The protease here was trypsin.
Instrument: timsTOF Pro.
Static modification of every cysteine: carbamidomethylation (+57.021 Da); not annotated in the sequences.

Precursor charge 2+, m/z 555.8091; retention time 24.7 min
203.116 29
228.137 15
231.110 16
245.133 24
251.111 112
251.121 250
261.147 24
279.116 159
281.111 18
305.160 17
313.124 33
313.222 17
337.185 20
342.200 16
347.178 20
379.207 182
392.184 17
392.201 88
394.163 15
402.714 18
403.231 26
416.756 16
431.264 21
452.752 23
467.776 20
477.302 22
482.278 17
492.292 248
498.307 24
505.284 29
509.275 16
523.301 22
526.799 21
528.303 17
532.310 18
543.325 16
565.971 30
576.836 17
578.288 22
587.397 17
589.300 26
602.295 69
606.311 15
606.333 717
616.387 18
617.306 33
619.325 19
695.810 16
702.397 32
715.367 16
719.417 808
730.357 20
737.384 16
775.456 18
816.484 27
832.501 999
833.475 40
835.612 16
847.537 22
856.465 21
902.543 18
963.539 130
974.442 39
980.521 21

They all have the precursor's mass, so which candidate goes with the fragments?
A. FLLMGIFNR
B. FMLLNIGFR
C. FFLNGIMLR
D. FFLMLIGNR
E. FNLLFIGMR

FMLLNIGFR, choice B. The b and y ion matches total 5 for A, 12 for B, 3 for C, 3 for D and 2 for E.

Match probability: 0.99
Marked peaks:
m/z 245.133: ML internal
m/z 251.121: a2
m/z 279.116: b2
m/z 305.160: y2-NH3
m/z 379.207: y3
m/z 392.201: b3
m/z 416.756: y7(2+)
m/z 482.278: y8(2+)
m/z 492.292: y4
m/z 505.284: b4
m/z 589.300: y5-NH3
m/z 602.295: b5-NH3
m/z 606.333: y5
m/z 619.325: b5
m/z 702.397: y6-NH3
m/z 719.417: y6
m/z 832.501: y7
m/z 963.539: y8